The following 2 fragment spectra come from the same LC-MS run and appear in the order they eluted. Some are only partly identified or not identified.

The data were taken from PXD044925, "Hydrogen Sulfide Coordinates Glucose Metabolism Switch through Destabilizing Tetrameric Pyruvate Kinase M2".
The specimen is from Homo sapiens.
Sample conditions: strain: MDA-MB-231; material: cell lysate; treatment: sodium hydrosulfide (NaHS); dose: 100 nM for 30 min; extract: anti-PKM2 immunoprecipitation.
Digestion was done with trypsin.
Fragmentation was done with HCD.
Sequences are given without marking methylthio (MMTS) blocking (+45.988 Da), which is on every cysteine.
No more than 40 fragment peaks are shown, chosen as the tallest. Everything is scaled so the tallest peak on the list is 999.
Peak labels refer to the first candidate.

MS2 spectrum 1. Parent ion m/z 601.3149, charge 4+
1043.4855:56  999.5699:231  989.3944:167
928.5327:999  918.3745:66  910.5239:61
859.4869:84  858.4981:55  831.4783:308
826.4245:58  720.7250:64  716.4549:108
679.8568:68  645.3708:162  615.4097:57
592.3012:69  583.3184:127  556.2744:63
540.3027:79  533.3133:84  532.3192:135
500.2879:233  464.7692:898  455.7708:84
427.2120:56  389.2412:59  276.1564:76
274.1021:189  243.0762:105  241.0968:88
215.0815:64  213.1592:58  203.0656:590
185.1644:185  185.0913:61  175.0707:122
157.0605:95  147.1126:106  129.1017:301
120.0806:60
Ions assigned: none made
First choice: no peptide assigned

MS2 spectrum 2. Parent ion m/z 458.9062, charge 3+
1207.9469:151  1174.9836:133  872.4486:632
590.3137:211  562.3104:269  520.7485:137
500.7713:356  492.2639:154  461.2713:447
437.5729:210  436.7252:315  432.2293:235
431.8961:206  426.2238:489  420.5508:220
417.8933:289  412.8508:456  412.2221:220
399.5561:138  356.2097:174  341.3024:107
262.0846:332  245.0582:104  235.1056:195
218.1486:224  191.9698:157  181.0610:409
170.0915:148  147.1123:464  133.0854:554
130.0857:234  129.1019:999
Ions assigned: none made
First choice: unknown